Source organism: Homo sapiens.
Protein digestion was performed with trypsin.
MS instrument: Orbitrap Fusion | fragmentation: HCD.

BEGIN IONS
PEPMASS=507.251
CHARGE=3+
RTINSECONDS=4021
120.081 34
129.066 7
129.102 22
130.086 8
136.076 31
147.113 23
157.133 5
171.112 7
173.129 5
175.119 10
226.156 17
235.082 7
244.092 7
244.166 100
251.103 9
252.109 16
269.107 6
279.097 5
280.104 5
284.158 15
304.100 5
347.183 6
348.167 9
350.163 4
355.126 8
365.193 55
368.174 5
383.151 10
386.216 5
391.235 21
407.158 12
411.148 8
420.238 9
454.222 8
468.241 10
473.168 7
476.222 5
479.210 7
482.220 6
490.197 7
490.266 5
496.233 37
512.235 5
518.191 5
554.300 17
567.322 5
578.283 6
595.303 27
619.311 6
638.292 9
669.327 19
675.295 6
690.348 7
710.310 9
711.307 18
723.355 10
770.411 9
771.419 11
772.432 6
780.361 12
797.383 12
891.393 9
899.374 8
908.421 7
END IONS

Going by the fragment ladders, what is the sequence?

The precursor has m/z 507.251 and charge 3+, which gives a neutral mass of 1518.731 Da.

y-ion series, C-terminus onward, starting at 19.018 (water plus a proton):
y1 147.113: +128.095 = K
y2 244.166: +97.053 = P
y3 391.235: +147.069 = F
y4 554.300: +163.065 = Y
y5 669.327: +115.027 = D
y6 797.383: +128.056 = Q
Gap between the last y ion and the whole peptide (MH+): 722.36 = residues not identified by this step

b ions, from the N-terminus, starting at a proton (1.007):
b? 365.193: +364.186 = residues not identified by this step
b? 496.233: +131.040 = M
b? 595.303: +99.070 = V
b? 723.355: +128.052 = Q

Partial sequence: <gap 364.186>MVQQDYFPK.

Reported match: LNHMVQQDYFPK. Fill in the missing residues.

LNH weighs 364.186, for the gap of 364.186.
Total: 1518.729 Da calculated, 1518.731 Da from the precursor.

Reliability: very strong, 99%
Labelled peaks: 147.113: y1, 244.166: y2, 391.235: y3, 554.300: y4, 669.327: y5, 797.383: y6, 578.283: y9 2+, 365.193: b3, 496.233: b4, 595.303: b5, 723.355: b6, 129.102: y1-H2O, 130.086: y1-NH3, 226.156: y2-H2O, 780.361: y6-NH3, 908.421: y7-NH3, 454.222: y7-H2O 2+, 638.292: y10-NH3 2+, 347.183: b3-H2O, 348.167: b3-NH3, 479.210: b4-NH3, 468.241: a4, 244.092: internal QD, 251.103: internal DY-CO, 252.109: internal NH, 269.107: internal HM, 279.097: internal DY, 368.174: internal HMV, 383.151: internal NHM, 407.158: internal QDY, 482.220: internal NHMV, 120.081: imm. F, 136.076: imm. Y